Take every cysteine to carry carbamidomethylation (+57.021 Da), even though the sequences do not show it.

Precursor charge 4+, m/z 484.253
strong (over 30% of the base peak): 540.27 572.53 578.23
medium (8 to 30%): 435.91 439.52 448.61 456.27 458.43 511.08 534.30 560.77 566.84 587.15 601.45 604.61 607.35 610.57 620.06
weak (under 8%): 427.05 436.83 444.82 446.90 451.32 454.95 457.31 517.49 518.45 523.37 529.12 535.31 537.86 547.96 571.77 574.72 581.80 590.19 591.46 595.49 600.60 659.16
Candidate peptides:
- DSNSLTHEKIEFATITK [strong]
Mods: none; Elemental formula: C84H136N22O30; Backbone bonds with an ion: 2 of 16; Source protein: Probable proteasome subunit alpha type-3 (SPAC13C5.01c, Q09682); Protein positions: 201-217; Neutral mass: 1932.983 Da
Labelled peaks: 540.27 y14 3+ | 578.23 y15 3+

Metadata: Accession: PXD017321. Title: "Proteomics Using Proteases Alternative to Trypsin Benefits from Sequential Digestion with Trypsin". Derived from Schizosaccharomyces pombe OY26. Precursors were fragmented using CID; instrument: LTQ Orbitrap Elite. Fragment m/z values are accurate only to about 0.5.